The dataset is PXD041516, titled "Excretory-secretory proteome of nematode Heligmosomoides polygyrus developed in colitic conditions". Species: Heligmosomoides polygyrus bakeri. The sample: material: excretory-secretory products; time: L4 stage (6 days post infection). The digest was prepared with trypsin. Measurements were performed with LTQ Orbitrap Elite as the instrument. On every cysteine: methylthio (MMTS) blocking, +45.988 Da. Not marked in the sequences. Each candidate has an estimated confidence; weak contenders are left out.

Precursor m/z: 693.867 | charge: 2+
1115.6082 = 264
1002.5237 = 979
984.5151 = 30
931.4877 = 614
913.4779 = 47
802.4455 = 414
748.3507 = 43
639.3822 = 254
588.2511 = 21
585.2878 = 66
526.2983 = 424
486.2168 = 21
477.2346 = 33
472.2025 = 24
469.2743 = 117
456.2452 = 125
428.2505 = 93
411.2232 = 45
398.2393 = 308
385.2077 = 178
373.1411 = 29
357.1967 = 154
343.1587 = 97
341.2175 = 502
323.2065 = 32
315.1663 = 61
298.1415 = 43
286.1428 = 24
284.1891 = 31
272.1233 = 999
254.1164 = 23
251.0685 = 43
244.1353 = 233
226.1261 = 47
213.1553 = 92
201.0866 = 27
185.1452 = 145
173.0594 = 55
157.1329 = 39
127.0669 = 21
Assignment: GDVLAEYIGAGPPK 99%
Modified residues: none
Formula: C63H99N15O20
Calculated mass: 1385.7191 Da
Bond coverage: 9 of 13
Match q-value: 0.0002
Precursor neutral mass: 1385.719 Da
Peak labels:
y3 +PPK: 341.2175
y4 +G: 398.2393
y5 +A: 469.2743
y6 +G: 526.2983
y7 +I: 639.3822
y8 +Y: 802.4455
y9 +E: 931.4877
y10 +A: 1002.5237
y11 +L: 1115.6082
b3 +GDV: 272.1233
b4 +L: 385.2077
b5 +A: 456.2452
b6 +E: 585.2878
b7 +Y: 748.3507
y3-H2O: 323.2065
y9-H2O: 913.4779
y10-H2O: 984.5151
b3-H2O: 254.1164
a5: 428.2505
internal AE: 201.0866
internal LAEY: 477.2346